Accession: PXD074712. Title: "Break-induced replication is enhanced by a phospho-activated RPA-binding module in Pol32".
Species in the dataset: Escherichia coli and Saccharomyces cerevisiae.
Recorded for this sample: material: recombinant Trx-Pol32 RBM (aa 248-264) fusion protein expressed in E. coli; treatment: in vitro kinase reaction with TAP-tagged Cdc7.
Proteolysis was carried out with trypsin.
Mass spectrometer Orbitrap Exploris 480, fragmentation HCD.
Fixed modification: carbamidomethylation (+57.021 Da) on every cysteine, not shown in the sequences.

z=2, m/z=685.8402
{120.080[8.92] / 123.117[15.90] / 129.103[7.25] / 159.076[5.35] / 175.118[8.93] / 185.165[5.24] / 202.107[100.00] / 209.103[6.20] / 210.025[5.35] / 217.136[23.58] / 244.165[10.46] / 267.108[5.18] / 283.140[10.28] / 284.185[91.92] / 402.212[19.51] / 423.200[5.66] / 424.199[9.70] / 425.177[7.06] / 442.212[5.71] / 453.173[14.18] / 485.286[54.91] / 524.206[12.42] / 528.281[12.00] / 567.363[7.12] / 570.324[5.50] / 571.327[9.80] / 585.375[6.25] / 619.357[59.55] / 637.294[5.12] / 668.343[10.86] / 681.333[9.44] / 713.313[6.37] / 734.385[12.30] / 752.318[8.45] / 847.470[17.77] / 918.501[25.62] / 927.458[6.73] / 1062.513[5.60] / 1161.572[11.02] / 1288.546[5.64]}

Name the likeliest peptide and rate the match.
DAEHALDPIYAR
Certainty: almost certain

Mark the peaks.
{"y1": 175.118, "y5": 619.357, "y6": 734.385, "y7": 847.470, "y8": 918.501, "y9++": 528.281, "b4": 453.173, "b5": 524.206, "b6": 637.294, "b7": 752.318, "a2": 159.076, "a4": 425.177}

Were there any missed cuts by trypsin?
Missed cleavages: none.

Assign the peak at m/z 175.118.
That peak, m/z 175.118, is y1: the last residue (R), charge 1+.